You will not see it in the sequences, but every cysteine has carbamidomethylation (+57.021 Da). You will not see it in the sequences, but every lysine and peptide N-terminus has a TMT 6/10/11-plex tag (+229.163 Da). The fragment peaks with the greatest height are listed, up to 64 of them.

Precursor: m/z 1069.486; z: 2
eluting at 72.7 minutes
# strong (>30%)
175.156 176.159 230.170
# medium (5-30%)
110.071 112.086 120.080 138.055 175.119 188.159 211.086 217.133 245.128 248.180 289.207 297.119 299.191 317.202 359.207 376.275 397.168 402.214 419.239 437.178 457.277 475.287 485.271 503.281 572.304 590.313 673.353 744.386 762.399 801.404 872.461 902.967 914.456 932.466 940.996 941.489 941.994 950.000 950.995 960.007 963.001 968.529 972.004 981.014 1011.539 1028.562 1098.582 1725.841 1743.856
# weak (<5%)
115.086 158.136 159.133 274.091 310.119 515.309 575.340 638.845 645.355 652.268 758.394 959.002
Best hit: SWSTAT(+79.97)S(+79.97)PLGGERPFR (confidence 0.85); else SWST(+79.97)ATS(+79.97)PLGGERPFR (confidence 0.05)
Modifications: phosphorylation on T6 and phosphorylation on S7
Chemical formula: C85[13C]4H139N24[15N]O32P2
Explained intensity: 31%
Backbone bonds with an ion: 8 of 15
Taxon: Homo sapiens
Assigned peaks for the leading candidate:
112.09  imm. R-17
120.08  imm. F
175.12  y1
230.17  cleaved tag
289.21  a1
317.20  b1
402.21  y3-17
419.24  y3
475.29  a2
485.27  b2-18
503.28  b2
572.30  b3-18
575.34  y4
590.31  b3
673.35  b4-18
744.39  b5-18
762.40  b5
801.40  y7-17
1011.54  y9-17
1028.56  y9

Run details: The biological material was derived from Homo sapiens. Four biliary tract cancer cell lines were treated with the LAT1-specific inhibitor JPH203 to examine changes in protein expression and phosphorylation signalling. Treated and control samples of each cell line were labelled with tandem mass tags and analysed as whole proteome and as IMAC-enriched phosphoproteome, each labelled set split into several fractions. The proteins had been digested by trypsin. Spectrometer: Q Exactive.